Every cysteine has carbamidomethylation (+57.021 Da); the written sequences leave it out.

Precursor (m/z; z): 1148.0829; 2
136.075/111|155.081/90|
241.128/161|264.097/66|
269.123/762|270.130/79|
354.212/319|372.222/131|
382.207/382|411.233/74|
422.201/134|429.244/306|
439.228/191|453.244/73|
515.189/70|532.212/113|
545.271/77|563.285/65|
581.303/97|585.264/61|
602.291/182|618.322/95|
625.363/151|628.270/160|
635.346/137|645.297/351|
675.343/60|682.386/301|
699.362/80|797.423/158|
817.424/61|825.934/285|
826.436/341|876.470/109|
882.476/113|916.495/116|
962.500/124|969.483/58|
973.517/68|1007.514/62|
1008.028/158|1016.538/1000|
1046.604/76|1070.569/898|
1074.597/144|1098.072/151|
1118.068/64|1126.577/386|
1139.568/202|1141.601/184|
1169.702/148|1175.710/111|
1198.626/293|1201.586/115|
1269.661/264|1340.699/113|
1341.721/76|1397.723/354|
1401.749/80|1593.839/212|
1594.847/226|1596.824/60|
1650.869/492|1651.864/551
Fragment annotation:
  136.075 immonium Y
  155.081 int PG
  264.097 b2
  269.123 int PGN
  354.212 y4-H2O
  372.222 y4
  382.207 int PGNI
  429.244 y5
  439.228 int PGNIG
  453.244 int PVGAAG
  515.189 b5-NH3
  532.212 b5
  625.363 y7
  628.270 b6-NH3
  645.297 b6
  682.386 y8
  699.362 y17++
  797.423 y19++
  817.424 y20-NH3++
  825.934 y20++
  826.436 y20++ isotope
  882.476 y21++
  916.495 y10
  973.517 y11
  1008.028 y24-NH3++
  1016.538 y24++
  1070.569 y12
  1098.072 y25++
  1139.568 precursor-NH3++
  1141.601 y13
  1198.626 y14
  1269.661 y15
  1340.699 y16
  1397.723 y17
  1593.839 y19
  1594.847 y19 isotope
  1650.869 y20
  1651.864 y20 isotope
Peptide matches:
1. (carb)-GYPGNIGPVGAAGAPGPHGPVGPAGK: 99%
Modified residues: carbamylation on the N-terminus
Elemental formula: C102H155N31O30
Precursor error: -1.9 ppm
Intensity explained: 78%
Protein match: Collagen alpha-2(I) chain (COL1A2, P08123)
Protein's organism: Homo sapiens
Neutral mass: 2294.151 Da
Residues whose order the peaks leave open: P3-N5, P8-V9, P17-H18, P20-V21, P23-K26

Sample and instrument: The sample was taken from Homo sapiens. The sample: material: cultured cells; method: SILAC triplex (light, medium, heavy), Q Exactive HCD DDA; mixed cell types: embryonic stem cells, embryonic stem cell-derived MSC, bone marrow-derived MSC; extract: nuclear protein fraction; fraction: 12. The proteins had been digested by trypsin. Fragmentation by HCD.